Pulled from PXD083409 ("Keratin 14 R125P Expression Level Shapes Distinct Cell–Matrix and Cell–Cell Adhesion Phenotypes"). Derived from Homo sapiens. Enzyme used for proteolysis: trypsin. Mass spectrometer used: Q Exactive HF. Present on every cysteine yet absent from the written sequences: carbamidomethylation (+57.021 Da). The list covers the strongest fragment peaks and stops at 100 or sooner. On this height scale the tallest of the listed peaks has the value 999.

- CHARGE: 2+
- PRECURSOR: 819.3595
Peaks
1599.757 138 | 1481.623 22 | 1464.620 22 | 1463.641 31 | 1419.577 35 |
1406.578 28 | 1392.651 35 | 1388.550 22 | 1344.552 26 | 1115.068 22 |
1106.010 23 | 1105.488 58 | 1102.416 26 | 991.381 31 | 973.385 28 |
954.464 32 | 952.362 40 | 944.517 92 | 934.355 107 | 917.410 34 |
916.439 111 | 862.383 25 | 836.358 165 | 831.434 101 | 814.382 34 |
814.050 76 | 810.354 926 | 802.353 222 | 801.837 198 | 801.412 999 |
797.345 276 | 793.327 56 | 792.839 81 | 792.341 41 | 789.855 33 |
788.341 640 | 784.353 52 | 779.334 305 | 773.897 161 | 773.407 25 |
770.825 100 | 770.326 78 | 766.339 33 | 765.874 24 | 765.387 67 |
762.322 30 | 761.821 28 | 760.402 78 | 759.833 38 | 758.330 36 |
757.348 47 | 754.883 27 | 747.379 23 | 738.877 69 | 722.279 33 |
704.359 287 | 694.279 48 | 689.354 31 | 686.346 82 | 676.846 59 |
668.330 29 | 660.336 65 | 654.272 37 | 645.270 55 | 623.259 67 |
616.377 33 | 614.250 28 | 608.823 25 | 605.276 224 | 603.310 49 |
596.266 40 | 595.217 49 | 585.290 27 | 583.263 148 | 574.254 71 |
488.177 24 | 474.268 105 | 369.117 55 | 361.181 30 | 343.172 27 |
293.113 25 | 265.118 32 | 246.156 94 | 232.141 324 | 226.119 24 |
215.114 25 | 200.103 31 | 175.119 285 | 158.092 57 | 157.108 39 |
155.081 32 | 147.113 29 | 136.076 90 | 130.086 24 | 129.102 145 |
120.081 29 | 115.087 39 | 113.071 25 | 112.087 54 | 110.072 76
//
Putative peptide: AQGGDGVVPDTELEGR and a calcium ion in place of two protons (+37.947 Da), position not fixed by the fragments, probability 90%
Protein match: Laminin subunit gamma-2 (LAMC2, Q13753)
Taxon: Homo sapiens
Annotated peaks:
ion	m/z
imm R-NH3	112.087
y1-H2O	157.108
y1-NH3	158.092
y1	175.119
b2	200.103
y2-NH3	215.114
y2	232.141
y3-H2O	343.172
y3	361.181
y4	474.268
y5	603.310
y12-NH3^2	654.272
y6-H2O	686.346
y6	704.359
b8	722.279
y7-NH3	802.353
precursor-H2O^2	810.354
y8	916.439
b10	934.355
b14	1406.578